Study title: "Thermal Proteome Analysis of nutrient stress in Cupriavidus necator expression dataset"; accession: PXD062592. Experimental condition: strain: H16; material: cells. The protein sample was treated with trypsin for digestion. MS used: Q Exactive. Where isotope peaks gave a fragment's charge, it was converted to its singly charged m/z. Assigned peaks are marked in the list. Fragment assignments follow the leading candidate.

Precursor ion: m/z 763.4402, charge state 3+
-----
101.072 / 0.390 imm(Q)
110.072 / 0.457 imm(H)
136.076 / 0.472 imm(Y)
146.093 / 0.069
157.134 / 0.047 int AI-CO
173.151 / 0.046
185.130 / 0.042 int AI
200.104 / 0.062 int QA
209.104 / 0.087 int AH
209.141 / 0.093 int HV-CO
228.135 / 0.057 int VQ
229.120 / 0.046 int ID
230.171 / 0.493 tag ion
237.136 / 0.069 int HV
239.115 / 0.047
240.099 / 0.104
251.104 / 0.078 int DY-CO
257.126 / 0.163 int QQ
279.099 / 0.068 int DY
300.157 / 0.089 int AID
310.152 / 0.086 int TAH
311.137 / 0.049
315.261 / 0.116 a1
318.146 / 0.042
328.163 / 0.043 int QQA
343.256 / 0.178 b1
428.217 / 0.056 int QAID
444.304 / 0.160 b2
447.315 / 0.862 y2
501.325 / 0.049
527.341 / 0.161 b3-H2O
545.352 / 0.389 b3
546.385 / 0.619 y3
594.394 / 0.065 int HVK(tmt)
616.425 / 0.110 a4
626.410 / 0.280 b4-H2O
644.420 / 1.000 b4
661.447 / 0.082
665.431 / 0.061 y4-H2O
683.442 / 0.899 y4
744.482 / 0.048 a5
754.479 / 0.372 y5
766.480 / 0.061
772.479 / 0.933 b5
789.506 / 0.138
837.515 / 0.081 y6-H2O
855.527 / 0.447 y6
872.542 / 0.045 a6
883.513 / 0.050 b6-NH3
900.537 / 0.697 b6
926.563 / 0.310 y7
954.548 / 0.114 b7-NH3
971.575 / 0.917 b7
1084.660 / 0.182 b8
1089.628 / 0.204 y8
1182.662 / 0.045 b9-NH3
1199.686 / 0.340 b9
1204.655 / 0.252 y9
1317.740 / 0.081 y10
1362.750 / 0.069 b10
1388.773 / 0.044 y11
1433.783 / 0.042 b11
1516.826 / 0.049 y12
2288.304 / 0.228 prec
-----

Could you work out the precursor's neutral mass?
By the relation M = (m/z − 1.00728) × 3, M is 2287.299 Da.

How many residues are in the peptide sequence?
It has 17 residues.

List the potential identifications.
{"(tmt)-ITTVQQAIDYATAHVK(tmt)A": "confident, 99%"}